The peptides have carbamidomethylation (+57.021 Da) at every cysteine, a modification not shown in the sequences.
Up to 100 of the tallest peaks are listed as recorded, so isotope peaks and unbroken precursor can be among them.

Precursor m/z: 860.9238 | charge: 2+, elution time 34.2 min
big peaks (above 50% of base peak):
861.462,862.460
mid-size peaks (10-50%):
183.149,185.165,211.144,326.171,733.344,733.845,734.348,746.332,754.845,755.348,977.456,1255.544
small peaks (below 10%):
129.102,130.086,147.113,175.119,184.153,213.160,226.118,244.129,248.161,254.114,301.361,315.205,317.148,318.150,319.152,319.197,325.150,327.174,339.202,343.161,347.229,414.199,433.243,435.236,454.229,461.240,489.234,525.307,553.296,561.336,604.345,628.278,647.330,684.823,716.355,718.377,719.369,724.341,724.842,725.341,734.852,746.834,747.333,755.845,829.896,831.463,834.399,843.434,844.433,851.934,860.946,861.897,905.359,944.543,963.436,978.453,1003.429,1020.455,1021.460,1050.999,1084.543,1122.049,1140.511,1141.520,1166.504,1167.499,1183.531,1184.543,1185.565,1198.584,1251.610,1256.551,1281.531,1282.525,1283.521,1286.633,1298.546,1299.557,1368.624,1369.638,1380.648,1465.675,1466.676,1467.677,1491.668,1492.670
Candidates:
#1 LVPLDYGEDDK[+43.0058]NATK, probability 90%
Calculated monoisotopic mass: 1719.8315 Da
Explained intensity: 32%
Backbone bonds with an ion: 12 of 14
Protein match: RNA-binding protein 25 (RBM25, P49756)
Protein positions: 712-726
Species: Homo sapiens
Measured neutral mass: 1719.833 Da
Residues whose order the peaks leave open: L1-V2, P3-L4
Identified fragments: 129.102 y1-H2O; 130.086 y1-NH3; 147.113 y1; 185.165 a2; 213.160 b2; 248.161 y2; 319.197 y3; 326.171 int PLD; 327.174 int PLD isotope; 433.243 y4; 489.234 int PLDY; 604.345 y5; 719.369 y6; 746.332 y13-NH3 2+; 746.834 y13-NH3 2+ isotope; 747.333 y13-NH3 2+ 2nd isotope; 754.845 y13 2+; 755.348 y13 2+ isotope; 755.845 y13 2+ 2nd isotope; 834.399 y7; 851.934 precursor-H2O 2+; 963.436 y8; 1003.429 y9-NH3; 1020.455 y9; 1021.460 y9 isotope; 1166.504 y10-NH3; 1167.499 y10-NH3 isotope; 1183.531 y10; 1184.543 y10 isotope; 1281.531 y11-NH3; 1282.525 y11-NH3 isotope; 1283.521 y11-NH3 2nd isotope; 1298.546 y11; 1299.557 y11 isotope; 1491.668 y13-NH3; 1492.670 y13-NH3 isotope

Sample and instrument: Sample species: Homo sapiens. The sample: treatment: bait: biotinylated LINC00955 RNA probe. Proteolysis: trypsin. The fragmentation method was HCD, and the measurements were made on Q Exactive HF.